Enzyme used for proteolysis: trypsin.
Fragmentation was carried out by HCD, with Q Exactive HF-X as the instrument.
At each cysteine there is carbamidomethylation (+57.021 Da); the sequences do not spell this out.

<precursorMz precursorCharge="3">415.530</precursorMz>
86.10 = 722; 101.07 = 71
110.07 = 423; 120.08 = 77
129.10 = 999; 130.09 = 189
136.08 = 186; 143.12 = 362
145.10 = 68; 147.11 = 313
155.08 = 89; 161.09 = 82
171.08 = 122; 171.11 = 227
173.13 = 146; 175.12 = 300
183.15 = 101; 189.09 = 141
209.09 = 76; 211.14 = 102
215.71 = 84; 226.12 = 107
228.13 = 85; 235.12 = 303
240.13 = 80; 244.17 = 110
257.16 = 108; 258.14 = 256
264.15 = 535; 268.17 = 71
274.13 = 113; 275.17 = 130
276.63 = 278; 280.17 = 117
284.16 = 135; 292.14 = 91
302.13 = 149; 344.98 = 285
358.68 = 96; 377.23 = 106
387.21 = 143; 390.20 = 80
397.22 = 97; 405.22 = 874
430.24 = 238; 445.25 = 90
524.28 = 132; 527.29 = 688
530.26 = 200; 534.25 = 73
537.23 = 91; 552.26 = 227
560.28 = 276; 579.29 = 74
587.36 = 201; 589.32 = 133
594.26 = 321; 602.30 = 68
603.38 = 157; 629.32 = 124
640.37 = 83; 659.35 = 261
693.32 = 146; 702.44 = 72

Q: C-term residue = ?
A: K, that is, lysine.

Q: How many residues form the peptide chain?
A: The peptide is 11 residues long.

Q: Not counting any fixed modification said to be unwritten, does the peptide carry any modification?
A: Yes, report oxidation on M5 and oxidation on M8.

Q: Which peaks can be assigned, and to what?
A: y1-H2O = 129.10, b4 = 405.22, L/I immonium = 86.10, H immonium = 110.07, y5 = 594.26, y1 = 147.11, b2 = 235.12, b5²⁺ = 276.63, y2-NH3 = 258.14, b5 = 552.26, y5-CH4SO = 530.26, y1-NH3 = 130.09, y6 = 693.32, b4-H2O = 387.21, y2 = 275.17, y6-CH4SO = 629.32, b3-H2O = 274.13, y2-H2O = 257.16, a4 = 377.23, b3 = 292.14, y4 = 537.23, y3 = 390.20, b5-H2O = 534.25, Q immonium = 101.07, PGI internal = 268.17

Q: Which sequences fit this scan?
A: HPGIM[Oxidation]VGM[Oxidation]DQK
Assignment confidence: near certain, 99%
Runners-up: -